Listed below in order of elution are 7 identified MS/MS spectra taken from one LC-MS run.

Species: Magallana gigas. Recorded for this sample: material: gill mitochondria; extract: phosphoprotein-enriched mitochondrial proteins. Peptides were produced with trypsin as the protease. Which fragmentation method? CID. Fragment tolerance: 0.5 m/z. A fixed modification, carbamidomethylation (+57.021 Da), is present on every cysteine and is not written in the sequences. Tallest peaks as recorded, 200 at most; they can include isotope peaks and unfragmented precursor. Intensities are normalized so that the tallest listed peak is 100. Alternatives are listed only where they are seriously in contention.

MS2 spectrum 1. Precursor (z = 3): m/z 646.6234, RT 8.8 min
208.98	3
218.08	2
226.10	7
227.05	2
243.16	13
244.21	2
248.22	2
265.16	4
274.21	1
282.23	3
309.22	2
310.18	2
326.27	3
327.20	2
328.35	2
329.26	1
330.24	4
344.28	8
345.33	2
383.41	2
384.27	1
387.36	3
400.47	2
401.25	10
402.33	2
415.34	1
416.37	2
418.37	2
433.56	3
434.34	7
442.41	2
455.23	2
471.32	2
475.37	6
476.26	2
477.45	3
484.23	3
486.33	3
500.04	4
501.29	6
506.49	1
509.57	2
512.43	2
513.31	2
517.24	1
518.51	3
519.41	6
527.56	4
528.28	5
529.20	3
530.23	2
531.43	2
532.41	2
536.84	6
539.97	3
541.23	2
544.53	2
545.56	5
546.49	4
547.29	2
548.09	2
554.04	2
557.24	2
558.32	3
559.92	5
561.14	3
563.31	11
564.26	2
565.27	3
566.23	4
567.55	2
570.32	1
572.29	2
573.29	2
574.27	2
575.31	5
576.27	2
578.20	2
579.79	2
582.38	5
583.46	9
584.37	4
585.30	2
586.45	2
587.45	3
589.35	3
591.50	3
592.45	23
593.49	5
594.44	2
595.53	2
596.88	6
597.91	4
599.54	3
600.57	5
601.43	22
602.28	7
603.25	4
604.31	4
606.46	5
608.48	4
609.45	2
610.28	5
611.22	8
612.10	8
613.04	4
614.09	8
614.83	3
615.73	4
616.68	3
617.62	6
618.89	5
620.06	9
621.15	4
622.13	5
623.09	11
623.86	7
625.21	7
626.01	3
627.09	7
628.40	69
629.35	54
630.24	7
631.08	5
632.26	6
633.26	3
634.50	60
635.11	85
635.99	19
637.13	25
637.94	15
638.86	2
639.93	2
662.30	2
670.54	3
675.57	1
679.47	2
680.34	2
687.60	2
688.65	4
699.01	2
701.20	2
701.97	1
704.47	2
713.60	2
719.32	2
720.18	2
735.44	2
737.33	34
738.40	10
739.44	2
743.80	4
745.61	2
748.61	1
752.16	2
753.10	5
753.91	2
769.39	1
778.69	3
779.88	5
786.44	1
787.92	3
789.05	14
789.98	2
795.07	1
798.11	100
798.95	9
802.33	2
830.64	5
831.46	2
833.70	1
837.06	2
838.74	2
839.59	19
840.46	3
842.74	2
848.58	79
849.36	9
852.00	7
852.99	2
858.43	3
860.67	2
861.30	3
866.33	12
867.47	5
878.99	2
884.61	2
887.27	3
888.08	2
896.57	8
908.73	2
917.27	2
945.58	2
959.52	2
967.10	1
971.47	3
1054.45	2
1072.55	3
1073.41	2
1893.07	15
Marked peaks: 434.34 y4 | 563.31 y5 +E | 737.33 y7 +SS | 866.33 y8 +E | 798.11 y15^2+ | 848.58 y16^2+ +T | 243.16 b2 +NQ | 344.28 b3 +T | 971.47 b9 | 486.33 b9^2+ | 1072.55 b10 +T | 536.84 b10^2+ | 601.43 b11^2+ +E | 632.26 y6-18 | 789.05 y15-18^2+ | 839.59 y16-18^2+ | 226.10 b2-17 | 592.45 b11-18^2+ | 564.26 y5 13C | 738.40 y7 13C | 1073.41 b10 13C
First choice: NQTPAKEDSTESSESEAK (0.99)
Monoisotopic mass: 1936.8498 Da; Error: -0.7 ppm; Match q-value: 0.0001; Observed mass: 1936.848 Da

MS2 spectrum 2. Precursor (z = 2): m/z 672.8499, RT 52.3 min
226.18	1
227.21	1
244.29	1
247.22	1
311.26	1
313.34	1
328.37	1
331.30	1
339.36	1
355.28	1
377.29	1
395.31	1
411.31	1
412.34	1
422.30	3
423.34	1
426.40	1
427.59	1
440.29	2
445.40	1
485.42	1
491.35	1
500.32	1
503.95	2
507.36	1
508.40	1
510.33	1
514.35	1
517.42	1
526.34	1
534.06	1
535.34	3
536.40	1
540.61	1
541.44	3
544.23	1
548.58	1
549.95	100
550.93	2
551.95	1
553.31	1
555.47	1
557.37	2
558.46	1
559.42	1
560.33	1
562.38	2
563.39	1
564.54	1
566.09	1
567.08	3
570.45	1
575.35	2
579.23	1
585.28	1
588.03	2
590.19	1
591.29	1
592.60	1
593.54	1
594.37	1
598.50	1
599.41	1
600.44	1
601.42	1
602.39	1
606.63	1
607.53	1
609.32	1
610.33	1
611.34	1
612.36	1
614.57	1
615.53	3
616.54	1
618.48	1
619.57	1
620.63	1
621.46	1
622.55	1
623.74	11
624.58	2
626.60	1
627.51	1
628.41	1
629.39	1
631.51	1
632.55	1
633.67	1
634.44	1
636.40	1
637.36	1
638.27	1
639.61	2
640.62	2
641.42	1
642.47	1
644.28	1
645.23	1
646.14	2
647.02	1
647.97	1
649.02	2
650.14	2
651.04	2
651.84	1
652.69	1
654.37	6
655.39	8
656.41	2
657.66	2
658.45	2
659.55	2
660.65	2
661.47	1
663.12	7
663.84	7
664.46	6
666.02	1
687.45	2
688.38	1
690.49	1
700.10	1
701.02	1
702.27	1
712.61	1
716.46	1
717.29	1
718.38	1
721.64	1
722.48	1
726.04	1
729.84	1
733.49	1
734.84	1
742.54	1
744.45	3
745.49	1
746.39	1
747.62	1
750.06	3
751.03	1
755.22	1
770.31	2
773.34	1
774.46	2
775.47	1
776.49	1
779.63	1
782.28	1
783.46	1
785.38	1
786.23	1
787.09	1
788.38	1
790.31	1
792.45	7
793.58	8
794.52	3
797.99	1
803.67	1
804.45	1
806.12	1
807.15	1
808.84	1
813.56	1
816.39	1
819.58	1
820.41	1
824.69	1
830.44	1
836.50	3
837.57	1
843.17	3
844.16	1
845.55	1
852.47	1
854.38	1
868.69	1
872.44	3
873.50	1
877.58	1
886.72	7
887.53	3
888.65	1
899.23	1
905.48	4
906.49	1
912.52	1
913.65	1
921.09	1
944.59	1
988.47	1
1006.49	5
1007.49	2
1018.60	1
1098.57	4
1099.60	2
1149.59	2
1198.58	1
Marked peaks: 687.45 y6 | 744.45 y7 +G | 872.44 y8 +Q | 1098.57 y10 +PE | 549.95 y10^2+ | 623.74 y11^2+ +F | 658.45 b6 | 836.50 b8-18 | 663.84 prec-18^2+ | 688.38 y6 13C | 745.49 y7 13C | 837.57 b8-18 13C | 873.50 y8 13C | 1099.60 y10 13C
First choice: VFPEQGPVNTTR (0.99)
Monoisotopic mass: 1343.6834 Da; Error: +1.4 ppm; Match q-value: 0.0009; Observed mass: 1343.685 Da

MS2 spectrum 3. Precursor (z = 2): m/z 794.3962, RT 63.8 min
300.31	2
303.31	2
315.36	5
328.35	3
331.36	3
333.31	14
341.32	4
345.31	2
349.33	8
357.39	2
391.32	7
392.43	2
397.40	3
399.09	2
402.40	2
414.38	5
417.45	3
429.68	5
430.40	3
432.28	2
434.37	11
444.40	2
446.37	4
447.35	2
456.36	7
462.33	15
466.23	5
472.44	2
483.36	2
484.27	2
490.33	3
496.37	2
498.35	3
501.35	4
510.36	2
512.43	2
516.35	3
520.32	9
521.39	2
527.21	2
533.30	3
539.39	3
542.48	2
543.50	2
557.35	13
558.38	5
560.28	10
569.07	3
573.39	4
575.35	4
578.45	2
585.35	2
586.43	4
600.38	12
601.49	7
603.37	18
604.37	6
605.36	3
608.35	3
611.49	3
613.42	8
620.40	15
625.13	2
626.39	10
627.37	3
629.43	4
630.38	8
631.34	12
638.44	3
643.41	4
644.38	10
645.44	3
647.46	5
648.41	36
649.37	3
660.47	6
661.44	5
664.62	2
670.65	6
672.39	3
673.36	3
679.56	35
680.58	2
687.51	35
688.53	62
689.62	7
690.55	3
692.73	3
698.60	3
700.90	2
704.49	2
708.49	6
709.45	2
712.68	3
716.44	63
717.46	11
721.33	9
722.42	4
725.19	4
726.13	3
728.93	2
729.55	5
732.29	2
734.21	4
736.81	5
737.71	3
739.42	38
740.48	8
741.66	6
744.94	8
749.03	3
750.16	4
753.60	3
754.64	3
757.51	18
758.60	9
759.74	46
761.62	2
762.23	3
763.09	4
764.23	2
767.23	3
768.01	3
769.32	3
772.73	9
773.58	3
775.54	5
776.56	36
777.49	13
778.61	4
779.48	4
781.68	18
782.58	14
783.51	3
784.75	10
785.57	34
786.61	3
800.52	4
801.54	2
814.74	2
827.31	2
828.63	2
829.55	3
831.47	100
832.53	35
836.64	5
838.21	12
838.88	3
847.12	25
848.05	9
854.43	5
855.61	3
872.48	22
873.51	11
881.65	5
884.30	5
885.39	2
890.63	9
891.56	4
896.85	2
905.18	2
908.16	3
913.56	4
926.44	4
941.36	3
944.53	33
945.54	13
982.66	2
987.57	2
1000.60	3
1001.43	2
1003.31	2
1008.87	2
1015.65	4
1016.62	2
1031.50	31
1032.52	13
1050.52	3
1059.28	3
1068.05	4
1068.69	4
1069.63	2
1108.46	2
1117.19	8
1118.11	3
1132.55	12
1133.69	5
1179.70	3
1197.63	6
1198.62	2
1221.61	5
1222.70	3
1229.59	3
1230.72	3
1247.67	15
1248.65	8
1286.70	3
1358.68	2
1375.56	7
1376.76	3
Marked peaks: 391.32 y3 +SER | 520.32 y4 +E | 716.44 y6 +PV | 831.47 y7 +D | 944.53 y8 +I | 1031.50 y9 +S | 1132.55 y10 +T | 1247.67 y11 +D | 688.53 y12^2+ +Q | 341.32 b3 +VIQ | 456.36 b4 +D | 557.35 b5 +T | 644.38 b6 +S | 757.51 b7 +I | 872.48 b8 +D | 1068.69 b10 +PV | 1197.63 b11 +E | 1229.59 y11-18 | 1358.68 y12-17 | 679.56 y12-18^2+ | 539.39 b5-18 | 626.39 b6-18 | 739.42 b7-18 | 785.57 prec-18^2+ | 392.43 y3 13C | 521.39 y4 13C | 558.38 b5 13C | 645.44 b6 13C | 717.46 y6 13C | 758.60 b7 13C | 832.53 y7 13C | 873.51 b8 13C | 945.54 y8 13C | 1032.52 y9 13C | 1069.63 b10 13C | 1133.69 y10 13C | 1198.62 b11 13C | 1230.72 y11-18 13C | 1248.65 y11 13C
First choice: VIQDTSIDPVESER (0.99)
Monoisotopic mass: 1586.7788 Da; Error: -0.6 ppm; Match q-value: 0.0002; Observed mass: 1586.778 Da

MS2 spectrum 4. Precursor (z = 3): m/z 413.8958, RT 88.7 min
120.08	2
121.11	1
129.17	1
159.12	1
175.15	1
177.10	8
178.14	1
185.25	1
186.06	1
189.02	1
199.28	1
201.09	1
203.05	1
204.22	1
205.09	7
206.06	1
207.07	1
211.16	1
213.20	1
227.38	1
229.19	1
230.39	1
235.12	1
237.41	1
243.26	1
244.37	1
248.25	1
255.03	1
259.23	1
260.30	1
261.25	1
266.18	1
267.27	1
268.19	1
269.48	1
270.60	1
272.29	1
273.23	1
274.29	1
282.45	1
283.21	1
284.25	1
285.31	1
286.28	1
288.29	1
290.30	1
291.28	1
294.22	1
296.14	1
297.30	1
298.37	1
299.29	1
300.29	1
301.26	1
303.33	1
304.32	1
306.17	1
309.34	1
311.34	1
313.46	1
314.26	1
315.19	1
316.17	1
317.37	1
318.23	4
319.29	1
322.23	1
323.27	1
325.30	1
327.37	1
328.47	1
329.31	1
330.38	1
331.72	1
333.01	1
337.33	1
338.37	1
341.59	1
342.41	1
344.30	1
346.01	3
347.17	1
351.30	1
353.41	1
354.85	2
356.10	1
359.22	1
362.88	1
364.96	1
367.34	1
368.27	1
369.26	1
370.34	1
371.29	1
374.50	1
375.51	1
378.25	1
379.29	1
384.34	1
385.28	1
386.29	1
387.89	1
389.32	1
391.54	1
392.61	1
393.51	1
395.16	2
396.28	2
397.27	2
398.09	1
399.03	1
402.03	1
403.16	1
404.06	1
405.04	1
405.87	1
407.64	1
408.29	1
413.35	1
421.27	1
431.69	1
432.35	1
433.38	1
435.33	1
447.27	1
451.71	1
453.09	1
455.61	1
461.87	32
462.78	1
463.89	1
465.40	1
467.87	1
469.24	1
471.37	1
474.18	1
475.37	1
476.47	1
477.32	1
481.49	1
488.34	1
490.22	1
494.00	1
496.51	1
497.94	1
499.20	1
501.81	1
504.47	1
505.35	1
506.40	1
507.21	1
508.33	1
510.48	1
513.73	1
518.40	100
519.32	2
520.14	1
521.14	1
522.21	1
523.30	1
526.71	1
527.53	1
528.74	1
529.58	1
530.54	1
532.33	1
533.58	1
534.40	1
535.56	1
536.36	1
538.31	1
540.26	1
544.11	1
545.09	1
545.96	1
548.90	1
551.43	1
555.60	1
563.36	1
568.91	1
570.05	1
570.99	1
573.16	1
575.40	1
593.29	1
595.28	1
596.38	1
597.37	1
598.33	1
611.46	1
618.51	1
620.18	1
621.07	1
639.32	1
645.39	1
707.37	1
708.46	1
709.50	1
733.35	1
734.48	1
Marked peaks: 461.87 y7^2+ | 518.40 y8^2+ +I | 205.09 b2 +GF | 318.23 b3 +I | 177.10 a2
First choice: GFIVDLYEKR (0.90)
Monoisotopic mass: 1238.6659 Da; Error: -0.3 ppm; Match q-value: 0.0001; Observed mass: 1238.666 Da

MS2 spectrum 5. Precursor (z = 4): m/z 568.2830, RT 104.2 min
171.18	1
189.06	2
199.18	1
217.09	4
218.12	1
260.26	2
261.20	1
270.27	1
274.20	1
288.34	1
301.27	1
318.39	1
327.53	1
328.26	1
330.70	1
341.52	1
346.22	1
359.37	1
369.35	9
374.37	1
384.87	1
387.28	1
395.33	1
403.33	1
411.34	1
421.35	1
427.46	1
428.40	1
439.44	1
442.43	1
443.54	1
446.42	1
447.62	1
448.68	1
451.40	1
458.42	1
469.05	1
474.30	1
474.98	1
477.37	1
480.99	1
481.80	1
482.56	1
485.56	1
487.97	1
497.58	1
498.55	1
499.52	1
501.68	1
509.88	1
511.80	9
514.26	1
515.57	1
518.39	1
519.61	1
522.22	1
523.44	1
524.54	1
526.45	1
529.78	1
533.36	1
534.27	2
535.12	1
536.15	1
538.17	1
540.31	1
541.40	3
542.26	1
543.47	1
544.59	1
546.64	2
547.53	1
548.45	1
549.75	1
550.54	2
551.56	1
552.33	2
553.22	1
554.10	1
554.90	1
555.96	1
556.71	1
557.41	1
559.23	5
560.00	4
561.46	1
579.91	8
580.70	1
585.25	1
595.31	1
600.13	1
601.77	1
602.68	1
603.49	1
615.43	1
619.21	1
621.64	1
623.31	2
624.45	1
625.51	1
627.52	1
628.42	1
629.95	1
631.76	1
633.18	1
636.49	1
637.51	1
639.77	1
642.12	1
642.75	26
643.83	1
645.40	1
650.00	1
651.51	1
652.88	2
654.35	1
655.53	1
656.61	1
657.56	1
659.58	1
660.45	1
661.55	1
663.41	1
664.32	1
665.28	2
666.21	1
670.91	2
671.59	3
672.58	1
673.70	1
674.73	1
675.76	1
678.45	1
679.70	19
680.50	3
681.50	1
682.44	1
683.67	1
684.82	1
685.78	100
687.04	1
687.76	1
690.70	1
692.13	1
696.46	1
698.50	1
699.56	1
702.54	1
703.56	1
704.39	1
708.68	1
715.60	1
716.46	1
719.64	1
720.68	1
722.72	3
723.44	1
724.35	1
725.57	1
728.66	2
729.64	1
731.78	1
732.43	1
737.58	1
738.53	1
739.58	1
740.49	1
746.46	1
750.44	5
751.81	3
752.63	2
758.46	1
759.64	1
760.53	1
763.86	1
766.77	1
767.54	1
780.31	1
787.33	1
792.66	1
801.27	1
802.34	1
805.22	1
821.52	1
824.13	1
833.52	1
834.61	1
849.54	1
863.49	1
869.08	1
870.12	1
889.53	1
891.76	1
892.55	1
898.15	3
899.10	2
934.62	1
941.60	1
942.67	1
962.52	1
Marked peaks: 260.26 y2 +IK | 751.81 y12^2+ | 579.91 y14^3+ +PH | 642.75 y16^3+ +GM | 685.78 y17^3+ +E | 217.09 b2 +SE | 750.44 b7-18 | 189.06 a2 | 679.70 y17-18^3+ or y17-17^3+
First choice: SEEGMPHMICRPPFIVEIK (0.99)
Monoisotopic mass: 2269.1058 Da; Error: -1.3 ppm; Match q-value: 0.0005; Observed mass: 2269.103 Da

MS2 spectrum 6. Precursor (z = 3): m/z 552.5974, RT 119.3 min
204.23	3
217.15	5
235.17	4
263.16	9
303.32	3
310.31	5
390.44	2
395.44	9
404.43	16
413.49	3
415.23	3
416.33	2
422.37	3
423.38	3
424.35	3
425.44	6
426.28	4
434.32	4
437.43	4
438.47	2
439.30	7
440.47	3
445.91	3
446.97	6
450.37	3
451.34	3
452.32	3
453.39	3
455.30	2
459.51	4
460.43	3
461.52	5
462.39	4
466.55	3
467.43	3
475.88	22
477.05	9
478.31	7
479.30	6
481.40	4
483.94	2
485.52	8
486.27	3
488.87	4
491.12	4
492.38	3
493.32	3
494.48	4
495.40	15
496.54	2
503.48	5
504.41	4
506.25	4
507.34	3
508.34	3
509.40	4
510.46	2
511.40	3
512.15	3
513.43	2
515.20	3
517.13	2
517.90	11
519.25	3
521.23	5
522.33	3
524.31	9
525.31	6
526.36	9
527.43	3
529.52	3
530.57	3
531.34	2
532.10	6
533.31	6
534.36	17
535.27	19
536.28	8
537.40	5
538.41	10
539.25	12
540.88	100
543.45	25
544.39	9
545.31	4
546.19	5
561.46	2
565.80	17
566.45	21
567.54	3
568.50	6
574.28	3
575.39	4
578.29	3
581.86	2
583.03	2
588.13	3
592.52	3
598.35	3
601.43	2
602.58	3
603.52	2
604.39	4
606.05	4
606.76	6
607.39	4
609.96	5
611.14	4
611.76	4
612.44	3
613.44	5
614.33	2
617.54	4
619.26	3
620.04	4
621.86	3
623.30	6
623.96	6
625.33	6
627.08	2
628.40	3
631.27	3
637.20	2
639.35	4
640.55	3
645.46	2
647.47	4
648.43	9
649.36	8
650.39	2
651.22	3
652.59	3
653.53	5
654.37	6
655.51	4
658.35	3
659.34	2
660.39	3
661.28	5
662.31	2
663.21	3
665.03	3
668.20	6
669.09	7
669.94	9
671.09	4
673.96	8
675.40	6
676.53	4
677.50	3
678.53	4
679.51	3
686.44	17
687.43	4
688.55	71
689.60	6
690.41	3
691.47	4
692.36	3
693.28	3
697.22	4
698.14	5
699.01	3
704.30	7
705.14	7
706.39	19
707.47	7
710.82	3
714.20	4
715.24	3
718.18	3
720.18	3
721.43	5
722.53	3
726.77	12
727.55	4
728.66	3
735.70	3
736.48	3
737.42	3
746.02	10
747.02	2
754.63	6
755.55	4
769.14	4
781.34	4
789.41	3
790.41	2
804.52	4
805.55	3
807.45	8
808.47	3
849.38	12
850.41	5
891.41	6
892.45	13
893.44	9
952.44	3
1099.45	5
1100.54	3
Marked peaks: 535.27 y5 | 649.36 y6 +N | 706.39 y7 +G | 807.45 y8 +T | 404.43 y8^2+ | 263.16 b2 +FD | 539.25 b4 +YI | 686.44 b5 +F | 849.38 b6 +Y | 475.88 b7^2+ +T | 726.77 b12^2+ | 395.44 y8-18^2+ | 688.55 y12-18^2+ | 746.02 y13-18^2+ | 495.40 b8-18^2+ | 536.28 y5 13C | 650.39 y6 13C | 687.43 b5 13C | 707.47 y7 13C | 808.47 y8 13C | 850.41 b6 13C
First choice: FDYIFYTGNTMVGK (0.99)
Monoisotopic mass: 1654.7701 Da; Error: +0.1 ppm; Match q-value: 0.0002; Observed mass: 1654.770 Da

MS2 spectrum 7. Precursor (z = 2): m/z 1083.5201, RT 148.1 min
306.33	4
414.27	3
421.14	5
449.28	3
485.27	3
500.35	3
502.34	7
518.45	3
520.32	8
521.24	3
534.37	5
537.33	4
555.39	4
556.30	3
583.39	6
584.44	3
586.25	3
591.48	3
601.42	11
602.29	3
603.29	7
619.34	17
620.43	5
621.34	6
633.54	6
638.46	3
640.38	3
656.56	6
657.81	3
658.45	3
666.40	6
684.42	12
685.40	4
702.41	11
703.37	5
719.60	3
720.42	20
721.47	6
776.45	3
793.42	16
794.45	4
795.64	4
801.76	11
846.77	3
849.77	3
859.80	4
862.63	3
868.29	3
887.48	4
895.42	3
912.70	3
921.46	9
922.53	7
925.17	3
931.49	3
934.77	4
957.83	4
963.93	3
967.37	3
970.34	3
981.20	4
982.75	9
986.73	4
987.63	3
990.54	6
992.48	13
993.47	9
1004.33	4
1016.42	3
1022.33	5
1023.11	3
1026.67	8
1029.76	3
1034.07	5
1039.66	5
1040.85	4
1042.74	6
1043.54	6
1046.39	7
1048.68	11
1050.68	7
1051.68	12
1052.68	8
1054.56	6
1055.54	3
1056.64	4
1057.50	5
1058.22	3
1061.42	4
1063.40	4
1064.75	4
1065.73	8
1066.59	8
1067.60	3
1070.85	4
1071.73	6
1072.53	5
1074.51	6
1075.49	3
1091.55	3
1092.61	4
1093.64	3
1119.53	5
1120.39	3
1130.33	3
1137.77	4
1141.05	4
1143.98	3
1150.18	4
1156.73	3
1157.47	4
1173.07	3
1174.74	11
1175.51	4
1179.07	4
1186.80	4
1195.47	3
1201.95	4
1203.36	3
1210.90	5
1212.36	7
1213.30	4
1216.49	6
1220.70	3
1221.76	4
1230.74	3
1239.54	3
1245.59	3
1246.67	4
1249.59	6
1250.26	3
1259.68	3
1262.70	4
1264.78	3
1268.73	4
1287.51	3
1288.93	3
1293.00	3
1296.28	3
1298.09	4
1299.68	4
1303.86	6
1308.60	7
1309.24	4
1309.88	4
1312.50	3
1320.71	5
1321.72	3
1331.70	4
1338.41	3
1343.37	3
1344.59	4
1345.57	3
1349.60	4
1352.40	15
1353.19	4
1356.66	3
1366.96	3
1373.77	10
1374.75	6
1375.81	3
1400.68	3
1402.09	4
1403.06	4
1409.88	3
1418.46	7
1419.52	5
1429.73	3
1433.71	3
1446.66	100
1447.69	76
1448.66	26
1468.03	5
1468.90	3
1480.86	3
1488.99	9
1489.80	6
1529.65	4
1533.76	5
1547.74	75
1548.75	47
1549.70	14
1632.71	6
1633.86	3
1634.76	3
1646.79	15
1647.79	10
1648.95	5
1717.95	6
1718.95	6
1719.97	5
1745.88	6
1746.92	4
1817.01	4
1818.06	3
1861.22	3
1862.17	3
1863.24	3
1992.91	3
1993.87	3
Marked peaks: 534.37 y4 | 793.42 y6 +CV | 921.46 y7 +Q | 992.48 y8 +A | 1091.55 y9 +V | 1220.70 y10 +E | 1349.60 y11 +E | 1446.66 y12 +P | 1547.74 y13 +T | 1646.79 y14 +V | 1817.01 y16 +VA | 982.75 y17^2+ +M(ox) | 449.28 b4 | 520.32 b5 +A | 619.34 b6 +V | 720.42 b7 +T | 1174.74 b11 | 1245.59 b12 +A | 1373.77 b13 +Q | 1533.76 b14 +C | 1632.71 b15 +V | 1745.88 b16 +L | 502.34 b5-18 | 601.42 b6-18 | 702.41 b7-18 | 1057.50 b10-18 | 1356.66 b13-17 | 521.24 b5 13C | 602.29 b6-18 13C | 620.43 b6 13C | 703.37 b7-18 13C | 721.47 b7 13C | 794.45 y6 13C | 922.53 y7 13C | 993.47 y8 13C | 1374.75 b13 13C | 1447.69 y12 13C | 1548.75 y13 13C | 1633.86 b15 13C | 1647.79 y14 13C | 1746.92 b16 13C | 1818.06 y16 13C
First choice: TTM(ox)VAVTPEEVAQCVLDMR (0.99)
Monoisotopic mass: 2165.0167 Da; Error: +4.1 ppm; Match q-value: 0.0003; Observed mass: 2165.026 Da